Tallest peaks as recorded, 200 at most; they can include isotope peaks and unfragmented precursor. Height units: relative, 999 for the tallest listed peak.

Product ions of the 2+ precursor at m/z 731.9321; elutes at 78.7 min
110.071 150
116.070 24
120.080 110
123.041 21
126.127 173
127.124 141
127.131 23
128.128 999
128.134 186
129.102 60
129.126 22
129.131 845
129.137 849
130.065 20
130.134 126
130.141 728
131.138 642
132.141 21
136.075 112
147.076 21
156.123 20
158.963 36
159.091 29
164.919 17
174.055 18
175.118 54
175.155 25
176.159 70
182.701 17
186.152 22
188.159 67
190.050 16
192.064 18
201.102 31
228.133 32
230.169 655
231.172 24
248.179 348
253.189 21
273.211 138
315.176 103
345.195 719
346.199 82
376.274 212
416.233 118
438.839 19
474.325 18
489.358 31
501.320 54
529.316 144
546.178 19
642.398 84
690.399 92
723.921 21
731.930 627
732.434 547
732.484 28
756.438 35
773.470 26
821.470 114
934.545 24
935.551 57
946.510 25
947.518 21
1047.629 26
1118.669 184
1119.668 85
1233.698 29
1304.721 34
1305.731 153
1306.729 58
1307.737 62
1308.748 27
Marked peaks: 126.127 = reporter, 127.124 = reporter, 127.131 = reporter, 128.128 = reporter, 128.134 = reporter, 129.126 = reporter, 129.131 = reporter, 129.137 = reporter, 130.134 = reporter, 130.141 = reporter, 131.138 = reporter, 132.141 = reporter isotope, 159.091 = immonium W, 228.133 = internal-LN, 230.169 = tag ion, 231.172 = tag ion isotope, 345.195 = b1, 346.199 = b1 isotope, 376.274 = y1, 416.233 = b2, 489.358 = y2, 501.320 = a3, 529.316 = b3, 642.398 = b4, 690.399 = y3-NH3, 731.930 = precursor++, 732.434 = precursor++ isotope, 756.438 = b5, 821.470 = y4, 934.545 = y5, 1047.629 = y6, 1118.669 = y7, 1119.668 = y7 isotope
Hits:
* [TMT6plex]-DALLNW[Dioxidation]LK[TMT6plex]	good
Chemical formula: C62[13C]8H113N13[15N]2O18
Matched intensity: 80%
Bonds covered: 7 of 7

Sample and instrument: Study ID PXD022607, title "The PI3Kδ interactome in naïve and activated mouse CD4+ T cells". Taxonomy: Mus musculus. Sample details: material: CD4+ T cell blasts; extract: streptavidin affinity purification; mixed: p110δ-AviTag vs control pull-down, unstimulated vs TCR-stimulated. Protease used: trypsin. The fragmentation method was HCD, and the measurements were made on Q Exactive Plus.